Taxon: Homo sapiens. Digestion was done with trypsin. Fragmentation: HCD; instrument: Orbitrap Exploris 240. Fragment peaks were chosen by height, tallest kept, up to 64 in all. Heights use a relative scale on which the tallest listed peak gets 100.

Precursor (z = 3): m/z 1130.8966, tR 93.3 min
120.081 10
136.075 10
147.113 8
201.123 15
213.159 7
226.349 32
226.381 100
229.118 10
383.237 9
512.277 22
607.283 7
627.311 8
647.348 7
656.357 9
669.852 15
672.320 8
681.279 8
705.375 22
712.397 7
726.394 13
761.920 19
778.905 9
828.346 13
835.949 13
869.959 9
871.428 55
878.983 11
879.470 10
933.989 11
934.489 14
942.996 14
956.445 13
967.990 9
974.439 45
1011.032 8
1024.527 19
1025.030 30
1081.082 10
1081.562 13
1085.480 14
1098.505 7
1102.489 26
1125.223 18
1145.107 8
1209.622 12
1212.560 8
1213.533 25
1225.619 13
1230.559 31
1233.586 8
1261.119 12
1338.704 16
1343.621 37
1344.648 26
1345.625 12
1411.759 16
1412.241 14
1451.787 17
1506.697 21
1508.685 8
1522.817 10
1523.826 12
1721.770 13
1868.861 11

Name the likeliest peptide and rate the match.
  DLGEEHFKGLVLIAFSQYLQQCPFDEHVK (99%)

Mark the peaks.
120.08 imm F
136.08 imm Y
147.11 y1
201.12 a2
213.16 internal LV
229.12 b2
383.24 y3
512.28 y4
627.31 y5
669.85 b12^2+
672.32 y11^2+
681.28 b6
726.39 b13^2+
761.92 b14^2+
828.35 b7
869.96 b16-H2O^2+
871.43 y7
878.98 b16^2+
933.99 b17-H2O^2+
934.49 b17-NH3^2+
943.00 b17^2+
956.45 b8
974.44 y8
1024.53 b18^2+
1025.03 b18^2+ 13C
1081.08 b19^2+
1085.48 y9-NH3
1102.49 y9
1125.22 p-NH3^3+
1145.11 b20^2+
1209.62 y21-NH3^2+
1212.56 y10-H2O
1213.53 y10-NH3
1225.62 b11
1230.56 y10
1338.70 b12
1343.62 y11
1451.79 b13
1506.70 y12
1522.82 b14
1523.83 b14 13C
1721.77 y14
1868.86 y15

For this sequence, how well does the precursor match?
-2.2 ppm, based on a calculated m/z of 1130.8991.

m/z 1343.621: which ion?
The peak at m/z 1343.621 is assigned to y11, which represents the last 11 residues (LQQCPFDEHVK), charge 1+.